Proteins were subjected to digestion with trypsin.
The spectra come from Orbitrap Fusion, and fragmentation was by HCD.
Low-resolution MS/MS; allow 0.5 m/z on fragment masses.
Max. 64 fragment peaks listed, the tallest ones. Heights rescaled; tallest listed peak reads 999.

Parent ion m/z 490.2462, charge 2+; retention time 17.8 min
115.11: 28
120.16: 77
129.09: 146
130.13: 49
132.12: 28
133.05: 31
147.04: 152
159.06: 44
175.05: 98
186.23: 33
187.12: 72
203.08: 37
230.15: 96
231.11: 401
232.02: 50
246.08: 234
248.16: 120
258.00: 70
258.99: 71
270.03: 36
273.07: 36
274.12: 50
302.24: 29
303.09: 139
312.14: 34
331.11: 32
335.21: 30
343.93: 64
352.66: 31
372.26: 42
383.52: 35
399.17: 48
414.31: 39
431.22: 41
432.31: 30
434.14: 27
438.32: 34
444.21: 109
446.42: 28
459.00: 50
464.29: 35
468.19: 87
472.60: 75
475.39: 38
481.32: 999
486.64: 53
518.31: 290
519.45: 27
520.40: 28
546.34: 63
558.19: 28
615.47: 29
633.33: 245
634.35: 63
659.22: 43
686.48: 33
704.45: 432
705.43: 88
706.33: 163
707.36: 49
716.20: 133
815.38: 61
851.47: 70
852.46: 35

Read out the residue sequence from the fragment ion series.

Precursor: m/z 490.2462; charge: 2+; neutral mass: 978.478 Da.

y-ion series, C-terminus onward, starting at 19.018 (water plus a proton):
y1 147.04: +128.02 = K/Q
y2 246.08: +99.04 = V
y3 303.09: +57.01 = G
y4 431.22: +128.13 = K/Q
y5 518.31: +87.09 = S
y6 633.33: +115.02 = D
y7 704.45: +71.12 = A
y8 851.47: +147.02 = F
From the last y ion up to MH+: 128.02 = K/Q

The matched peptide is QFADSQGVK, calculated mass 978.477 Da. Note that the steps do not separate K from Q.

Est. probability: 0.99
Interpreted peaks: precursor-H2O(2+) (481.32); y7 (704.45); y5 (518.31); y6 (633.33); y2 (246.08); a7 (706.33); y1 (147.04); y1-H2O (129.09); y3 (303.09); b7-H2O (716.20); a2 (248.16); b4-H2O (444.21); y7 iso1 (705.43); Imm-F (120.16); b2-NH3 (258.99); y8 (851.47); y6 iso1 (634.35); b8-H2O (815.38); b6-H2O (659.22); y4 (431.22); y4-NH3 (414.31); y8 iso1 (852.46); y5 iso1 (519.45)